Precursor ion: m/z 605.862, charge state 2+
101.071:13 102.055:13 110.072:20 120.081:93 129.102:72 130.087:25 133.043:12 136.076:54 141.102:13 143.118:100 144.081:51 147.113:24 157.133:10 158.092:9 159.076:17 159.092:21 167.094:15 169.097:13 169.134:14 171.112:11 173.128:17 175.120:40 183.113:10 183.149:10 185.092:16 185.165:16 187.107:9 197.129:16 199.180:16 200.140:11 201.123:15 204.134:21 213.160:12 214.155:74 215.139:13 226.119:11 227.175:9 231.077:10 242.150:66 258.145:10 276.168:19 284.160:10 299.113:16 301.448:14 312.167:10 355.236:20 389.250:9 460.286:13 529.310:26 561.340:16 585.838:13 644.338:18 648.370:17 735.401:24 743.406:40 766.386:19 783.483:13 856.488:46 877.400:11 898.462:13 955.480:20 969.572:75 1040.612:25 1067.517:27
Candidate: (cam)-LALLVDTVGPR (confidence 85%)
Mods: carbamidomethylation on the N-terminus
Formula: C54H95N15O16
Intensity explained: 37%
Backbone bonds with an ion: 7 of 10
Taxon: Equus caballus
Assignments:
143.118 → a1
969.572 → y9
214.155 → a2
242.150 → b2
856.488 → y8
175.120 → y1
743.406 → y7
529.310 → y5
1040.612 → y10
355.236 → b3
644.338 → y6
171.112 → b1
258.145 → internal-TVG
312.167 → y3-17
158.092 → y1-17

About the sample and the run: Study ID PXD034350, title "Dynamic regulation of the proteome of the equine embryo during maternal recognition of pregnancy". The sample under study is from Equus caballus. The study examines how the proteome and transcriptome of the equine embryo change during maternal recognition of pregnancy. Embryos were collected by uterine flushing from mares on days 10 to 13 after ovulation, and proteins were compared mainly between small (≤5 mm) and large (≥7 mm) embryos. Conditions of this sample: material: embryo (conceptus). The digesting enzyme was trypsin. Acquired on Q Exactive HF with HCD.